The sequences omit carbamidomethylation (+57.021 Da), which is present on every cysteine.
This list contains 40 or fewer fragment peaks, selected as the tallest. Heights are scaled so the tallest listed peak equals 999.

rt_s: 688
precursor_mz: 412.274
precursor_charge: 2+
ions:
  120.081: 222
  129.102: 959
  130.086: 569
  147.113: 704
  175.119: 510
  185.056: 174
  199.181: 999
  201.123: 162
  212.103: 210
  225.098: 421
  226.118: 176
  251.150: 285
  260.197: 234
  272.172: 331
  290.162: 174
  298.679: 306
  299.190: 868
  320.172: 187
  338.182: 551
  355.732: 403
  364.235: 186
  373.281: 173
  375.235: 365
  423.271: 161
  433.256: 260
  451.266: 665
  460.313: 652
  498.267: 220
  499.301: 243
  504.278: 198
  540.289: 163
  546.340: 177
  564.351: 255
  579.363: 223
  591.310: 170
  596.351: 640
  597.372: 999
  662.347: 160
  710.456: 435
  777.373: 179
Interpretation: ILHSLLK
ID confidence: 0.95
Other candidates: -
Modified residues: none
Monoisotopic mass: 822.5327 Da
Intensity explained: 70%
Fragment ions: 129.102 is y1-H2O; 130.086 is y1-NH3; 147.113 is y1; 199.181 is a2; 201.123 is int SL; 225.098 is int HS; 251.150 is int LH; 260.197 is y2; 299.190 is y5++; 320.172 is int LHS-H2O; 338.182 is int LHS; 355.732 is y6++; 364.235 is b3; 373.281 is y3; 423.271 is a4; 433.256 is b4-H2O; 451.266 is b4; 460.313 is y4; 546.340 is b5-H2O; 564.351 is b5; 579.363 is y5-H2O; 597.372 is y5; 710.456 is y6
Looks chimeric with: VDKLDASESLR, charge 3, m/z 411.55; its peaks: 175.119 is y1; 375.235 is y3; 504.278 is y4; 591.310 is y5; 662.347 is y6; 777.373 is y7

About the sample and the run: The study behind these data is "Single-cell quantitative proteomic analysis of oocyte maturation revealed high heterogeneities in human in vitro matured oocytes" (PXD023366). Biological source: Homo sapiens. Conditions of this sample: material: oocyte (single cell); time: metaphase II; treatment: in vitro maturation. Cleavage enzyme: trypsin. MS instrument: Q Exactive HF | fragmentation: HCD.